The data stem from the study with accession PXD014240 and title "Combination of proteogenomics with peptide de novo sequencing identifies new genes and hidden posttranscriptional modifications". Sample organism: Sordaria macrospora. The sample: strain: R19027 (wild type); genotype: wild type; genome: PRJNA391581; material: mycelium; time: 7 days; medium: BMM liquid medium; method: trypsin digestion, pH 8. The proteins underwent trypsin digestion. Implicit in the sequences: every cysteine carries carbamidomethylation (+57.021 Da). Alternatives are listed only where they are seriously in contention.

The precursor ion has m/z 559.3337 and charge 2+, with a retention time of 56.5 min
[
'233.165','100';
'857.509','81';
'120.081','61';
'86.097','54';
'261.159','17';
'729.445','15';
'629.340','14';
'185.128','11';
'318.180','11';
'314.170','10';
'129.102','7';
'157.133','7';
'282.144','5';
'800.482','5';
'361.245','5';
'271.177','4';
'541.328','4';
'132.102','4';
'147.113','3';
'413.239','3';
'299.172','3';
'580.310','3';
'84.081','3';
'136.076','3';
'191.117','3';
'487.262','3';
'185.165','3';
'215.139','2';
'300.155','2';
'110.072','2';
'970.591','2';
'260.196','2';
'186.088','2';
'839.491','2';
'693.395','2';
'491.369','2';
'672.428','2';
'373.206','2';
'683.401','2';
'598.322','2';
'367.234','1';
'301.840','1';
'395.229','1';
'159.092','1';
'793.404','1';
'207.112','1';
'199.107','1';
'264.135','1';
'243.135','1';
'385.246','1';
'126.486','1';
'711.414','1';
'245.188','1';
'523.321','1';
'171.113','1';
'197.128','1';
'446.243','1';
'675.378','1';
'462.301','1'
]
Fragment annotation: y(1) +K (147.113), y(2) +L (260.196), y(3) +T (361.245), y(6) +LPT (672.428), y(7) +G (729.445), y(8) +A (800.482), y(9) +G (857.509), y(10) +I (970.591), b(2) +FI (261.159), b(3) +G (318.180), b(5) +AG (446.243), y(1)-H2O (129.102), y(5)-H2O (541.328), y(9)-H2O (839.491), a(2) (233.165), internal-IG (171.113), internal-GAG (186.088), internal-TL-H2O (197.128), internal-PT (199.107), internal-TL (215.139), internal-PTT-H2O (282.144), internal-IGAG (299.172), internal-PTT (300.155), internal-LPTT (413.239), K-NH3 immonium (84.081), L/I immonium (86.097), F immonium (120.081)
Best hit: FIGAGLPTTLK
Match probability: 99%
Molecular formula: C53H88N12O14
Theoretical neutral mass: 1116.6543 Da
Precursor error: -1.3 ppm
Explained intensity: 81%
Bonds covered: 8 of 10
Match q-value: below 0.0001
Protein: Glycosyl transferase family 1 domain-containing protein (SMACR_05699, A0A8S8ZNX9)
Protein positions: 286-296
Organism: Sordaria macrospora
Precursor neutral mass: 1116.653 Da
Order not fixed by the main ion series: L6-T8